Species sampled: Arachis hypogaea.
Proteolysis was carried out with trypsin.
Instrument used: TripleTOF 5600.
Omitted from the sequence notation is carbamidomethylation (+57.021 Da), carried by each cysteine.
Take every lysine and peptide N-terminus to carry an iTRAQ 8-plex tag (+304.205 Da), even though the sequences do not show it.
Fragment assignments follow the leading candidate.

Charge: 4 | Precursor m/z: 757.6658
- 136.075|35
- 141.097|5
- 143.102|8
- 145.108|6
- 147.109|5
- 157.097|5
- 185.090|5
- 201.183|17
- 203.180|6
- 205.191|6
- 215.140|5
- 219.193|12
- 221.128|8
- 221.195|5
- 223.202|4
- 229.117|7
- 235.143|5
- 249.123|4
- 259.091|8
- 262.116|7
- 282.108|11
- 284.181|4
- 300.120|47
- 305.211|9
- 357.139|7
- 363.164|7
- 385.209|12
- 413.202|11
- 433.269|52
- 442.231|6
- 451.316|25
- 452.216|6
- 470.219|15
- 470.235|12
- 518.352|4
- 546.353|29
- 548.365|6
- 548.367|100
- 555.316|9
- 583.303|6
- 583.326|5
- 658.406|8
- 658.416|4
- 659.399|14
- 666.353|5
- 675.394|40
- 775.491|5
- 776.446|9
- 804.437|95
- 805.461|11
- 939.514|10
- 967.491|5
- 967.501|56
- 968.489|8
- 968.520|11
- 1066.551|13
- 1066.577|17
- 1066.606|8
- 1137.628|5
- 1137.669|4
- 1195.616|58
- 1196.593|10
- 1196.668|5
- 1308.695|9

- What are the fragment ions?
  * 548.367 = y2
* 804.437 = b4
* 1195.616 = b7
* 967.501 = b5
* 433.269 = b1
* 300.120 = int(PSD)
* 675.394 = b3
* 136.075 = Imm-Y
* 546.353 = b2
* 451.316 = y1
* 1066.577 = b6
* 470.219 = int(PSDIG)
* 659.399 = y3-NH3
* 413.202 = int(IPSD)
* 282.108 = int(PSD-H2O)
* 305.211 = intact tag
* 776.446 = a4
* 1308.695 = b8
* 259.091 = int(EE)
* 221.128 = int(TF-CO)
* 229.117 = int(VE)
* 262.116 = int(FN)
* 363.164 = int(TFN)
* 583.303 = int(PSDIGI)
* 185.090 = int(PS)
* 215.140 = int(IT)
* 157.097 = int(PS-CO)
* 775.491 = y4
* 249.123 = int(TF)
* 518.352 = a2
* 658.416 = y3-H2O

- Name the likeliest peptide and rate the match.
  QLEEYVEIPSDIGITFNVQPK (99%)